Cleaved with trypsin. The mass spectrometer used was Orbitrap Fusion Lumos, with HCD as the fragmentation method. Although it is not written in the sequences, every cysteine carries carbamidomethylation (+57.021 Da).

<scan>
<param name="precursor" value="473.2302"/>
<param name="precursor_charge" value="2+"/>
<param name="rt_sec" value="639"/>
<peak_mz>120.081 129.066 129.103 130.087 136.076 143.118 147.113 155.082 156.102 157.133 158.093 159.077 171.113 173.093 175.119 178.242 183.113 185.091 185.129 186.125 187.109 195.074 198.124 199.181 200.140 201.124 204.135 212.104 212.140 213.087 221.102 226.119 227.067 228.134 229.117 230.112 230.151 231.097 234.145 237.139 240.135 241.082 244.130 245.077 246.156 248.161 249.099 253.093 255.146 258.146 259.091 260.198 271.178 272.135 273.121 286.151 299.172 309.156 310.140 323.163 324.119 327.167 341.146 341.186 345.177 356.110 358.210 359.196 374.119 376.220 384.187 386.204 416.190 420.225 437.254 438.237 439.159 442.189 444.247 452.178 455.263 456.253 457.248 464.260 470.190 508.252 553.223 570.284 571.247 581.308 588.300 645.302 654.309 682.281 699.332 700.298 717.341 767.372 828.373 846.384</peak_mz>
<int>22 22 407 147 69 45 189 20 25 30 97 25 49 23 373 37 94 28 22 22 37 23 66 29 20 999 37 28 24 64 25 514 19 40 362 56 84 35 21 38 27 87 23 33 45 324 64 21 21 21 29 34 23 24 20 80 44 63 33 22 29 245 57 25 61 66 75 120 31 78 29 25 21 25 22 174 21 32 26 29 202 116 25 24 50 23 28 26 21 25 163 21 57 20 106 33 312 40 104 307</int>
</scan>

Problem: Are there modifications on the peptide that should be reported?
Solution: No, none.

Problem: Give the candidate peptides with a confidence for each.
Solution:
- VEEDPQTK (0.99)

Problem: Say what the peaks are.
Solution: 129.10 -> y1-H2O+; 130.09 -> y1-NH3+; 147.11 -> y1+; 185.09 -> int DP-CO; 198.12 -> int PQ-CO; 201.12 -> a2+; 212.10 -> int QT-H2O; 213.09 -> int DP; 226.12 -> int PQ; 227.07 -> int ED-H2O; 228.13 -> y4-H2O++; 229.12 -> b2+; 230.11 -> int QT; 230.15 -> y2-H2O+; 231.10 -> int EE-CO; 237.14 -> y4++; 241.08 -> int EE-H2O; 245.08 -> int ED; 248.16 -> y2+; 259.09 -> int EE; 309.16 -> int PQT-H2O; 327.17 -> int PQT; 341.15 -> int DPQ; 356.11 -> int EED-H2O; 358.21 -> y3-H2O+; 359.20 -> y3-NH3+; 374.12 -> int EED; 376.22 -> y3+; 455.26 -> y4-H2O+; 470.19 -> int EDPQ; 570.28 -> y5-H2O+; 588.30 -> y5+; 699.33 -> y6-H2O+; 717.34 -> y6+; 828.37 -> y7-H2O+; 846.38 -> y7+

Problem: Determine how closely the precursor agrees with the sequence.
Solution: We calculate m/z 473.2298, so the error is +0.8 ppm.

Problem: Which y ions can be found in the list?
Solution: y1, y2, y3, y4, y5, y6 and y7.

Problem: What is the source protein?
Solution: 4Fe-4S ferredoxin, iron-sulfur binding protein (Moth_1194, Q2RJ81), residues 800 to 807; it is shared, with other genes numbering 3.

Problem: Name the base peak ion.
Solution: m/z 201.124, ion a2+, the first 2 residues (VE), charge 1+, minus CO.